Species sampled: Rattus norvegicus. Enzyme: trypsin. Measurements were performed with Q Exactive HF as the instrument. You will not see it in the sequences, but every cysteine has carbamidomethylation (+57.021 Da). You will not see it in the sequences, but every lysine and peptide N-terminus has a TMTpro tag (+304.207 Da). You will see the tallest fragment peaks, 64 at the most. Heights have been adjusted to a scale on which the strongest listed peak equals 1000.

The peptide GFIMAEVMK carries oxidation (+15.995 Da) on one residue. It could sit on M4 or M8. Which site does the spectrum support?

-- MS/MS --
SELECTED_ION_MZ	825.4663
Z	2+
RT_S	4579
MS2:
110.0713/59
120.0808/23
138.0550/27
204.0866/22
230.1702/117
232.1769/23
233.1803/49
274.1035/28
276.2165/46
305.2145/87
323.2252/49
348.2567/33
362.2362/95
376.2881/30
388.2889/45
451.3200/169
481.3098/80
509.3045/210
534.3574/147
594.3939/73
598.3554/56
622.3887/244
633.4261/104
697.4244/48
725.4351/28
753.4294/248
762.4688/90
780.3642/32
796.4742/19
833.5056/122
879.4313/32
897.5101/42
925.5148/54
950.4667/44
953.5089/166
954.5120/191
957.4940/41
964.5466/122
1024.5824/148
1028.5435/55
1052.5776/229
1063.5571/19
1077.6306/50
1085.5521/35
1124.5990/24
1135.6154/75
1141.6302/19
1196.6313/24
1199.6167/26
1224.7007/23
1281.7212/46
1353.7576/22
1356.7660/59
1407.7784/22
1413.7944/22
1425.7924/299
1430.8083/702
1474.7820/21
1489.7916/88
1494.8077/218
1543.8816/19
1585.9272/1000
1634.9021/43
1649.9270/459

The ion evidence from b4 at 753.4294, b6 at 953.5089 and b7 at 1052.5776 matches a modified M8 and not a modification on M4. The modified residue is M8: GFIMAEVM(+15.99)K.

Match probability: 99%
Fragment assignments: 451.3200 (y1), 598.3554 (y2), 697.4244 (y3), 897.5101 (y5), 1028.5435 (y6), 1141.6302 (y7), 362.2362 (b1), 509.3045 (b2), 622.3887 (b3), 753.4294 (b4), 953.5089 (b6), 1052.5776 (b7), 1199.6167 (b8), 534.3574 (y2-CH4SO), 633.4261 (y3-CH4SO), 762.4688 (y4-CH4SO), 833.5056 (y5-CH4SO), 964.5466 (y6-CH4SO), 1077.6306 (y7-CH4SO), 1124.5990 (y7-NH3), 1224.7007 (y8-CH4SO), 1135.6154 (b8-CH4SO), 481.3098 (a2), 594.3939 (a3), 725.4351 (a4), 925.5148 (a6), 1024.5824 (a7), 1649.9270 (p), 120.0808 (F immonium), 305.2145 (intact tag), 954.5120 (b6 13C)